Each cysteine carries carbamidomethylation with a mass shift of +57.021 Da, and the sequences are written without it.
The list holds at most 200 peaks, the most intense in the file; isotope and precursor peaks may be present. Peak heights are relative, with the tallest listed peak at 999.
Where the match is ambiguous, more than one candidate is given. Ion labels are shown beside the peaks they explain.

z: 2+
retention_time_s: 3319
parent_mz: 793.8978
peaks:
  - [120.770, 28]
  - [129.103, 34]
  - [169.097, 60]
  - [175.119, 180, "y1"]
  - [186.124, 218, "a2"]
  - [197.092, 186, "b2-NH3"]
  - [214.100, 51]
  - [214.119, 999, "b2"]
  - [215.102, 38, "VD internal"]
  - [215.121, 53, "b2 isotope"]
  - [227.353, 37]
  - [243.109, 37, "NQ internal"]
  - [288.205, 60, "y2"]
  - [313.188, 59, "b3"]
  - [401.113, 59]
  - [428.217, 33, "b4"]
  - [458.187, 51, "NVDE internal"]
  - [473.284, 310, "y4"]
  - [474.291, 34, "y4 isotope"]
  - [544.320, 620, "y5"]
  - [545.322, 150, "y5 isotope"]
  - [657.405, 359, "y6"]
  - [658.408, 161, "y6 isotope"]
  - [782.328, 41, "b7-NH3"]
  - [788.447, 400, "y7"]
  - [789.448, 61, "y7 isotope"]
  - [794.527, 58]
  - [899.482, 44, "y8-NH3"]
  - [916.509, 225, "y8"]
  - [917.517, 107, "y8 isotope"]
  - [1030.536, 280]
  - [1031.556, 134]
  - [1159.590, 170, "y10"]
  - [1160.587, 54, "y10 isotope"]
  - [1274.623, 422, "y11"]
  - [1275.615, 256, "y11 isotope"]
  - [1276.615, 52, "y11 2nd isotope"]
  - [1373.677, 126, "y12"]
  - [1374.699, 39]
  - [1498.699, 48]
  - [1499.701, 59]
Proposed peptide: VNVDENQMIAGQLR - 99%
Mods: none; Formula: C65H111N21O23S; Monoisotopic mass: 1585.7882 Da; Bond coverage: 10 of 13; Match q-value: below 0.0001; Taxon: Paracoccus denitrificans; Neutral mass: 1585.781 Da; Order not fixed by the main ion series: V1-N2, E5-N6, G11-Q12

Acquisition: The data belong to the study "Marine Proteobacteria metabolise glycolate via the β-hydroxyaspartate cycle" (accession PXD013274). The sample is from Paracoccus denitrificans PD1222. Mid-exponential cells in minimal medium with succinate or glycolate; SDS lysis with heat and sonication, TCEP reduction, iodoacetamide alkylation, SP3 cleanup, trypsin digestion, C18 desalting; LC-MS/MS on Q Exactive. Digestion protease: trypsin. Data acquired on Q Exactive.